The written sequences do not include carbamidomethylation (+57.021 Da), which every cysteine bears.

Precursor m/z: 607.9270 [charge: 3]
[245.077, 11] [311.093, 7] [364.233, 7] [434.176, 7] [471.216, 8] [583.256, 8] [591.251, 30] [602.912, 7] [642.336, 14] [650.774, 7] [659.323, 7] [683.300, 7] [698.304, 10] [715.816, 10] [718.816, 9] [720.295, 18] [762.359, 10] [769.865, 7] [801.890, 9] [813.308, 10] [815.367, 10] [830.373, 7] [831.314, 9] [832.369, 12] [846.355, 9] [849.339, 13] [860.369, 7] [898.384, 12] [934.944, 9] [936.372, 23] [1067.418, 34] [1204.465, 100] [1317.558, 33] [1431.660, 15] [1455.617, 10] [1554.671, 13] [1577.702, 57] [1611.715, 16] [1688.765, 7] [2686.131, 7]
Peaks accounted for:
  245.077 b2+
  364.233 internal-LLH
  591.251 y4+
  650.774 y10-NH3++
  715.816 y11++
  720.295 y5+
  831.314 y6-H2O+
  849.339 y6+
  936.372 y7+
  1067.418 y8+
  1204.465 y9+
  1317.558 y10+
  1577.702 y12+
Shortlist:
1. DEFLLHMSEEDWDR (confidence 99%)
PTMs: none
Error: -4.6 ppm
Share of listed intensity explained: 58%
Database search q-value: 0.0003
Observed mass: 1820.759 Da
Order taken from the database: D1-E2, D11-R14

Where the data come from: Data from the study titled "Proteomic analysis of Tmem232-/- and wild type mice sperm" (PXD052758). Sample: Mus musculus. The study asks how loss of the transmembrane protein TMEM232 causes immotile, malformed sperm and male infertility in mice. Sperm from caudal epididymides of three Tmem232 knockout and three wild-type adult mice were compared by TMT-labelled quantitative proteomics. Conditions of this sample: material: sperm from caudal epididymis; time: 8 weeks old; multiplexed genotypes: Tmem232 knockout and wild type. Peptides were produced with trypsin as the protease. Tandem mass spectra were obtained on timsTOF Pro. Note that fragments of known charge are reported as if singly charged.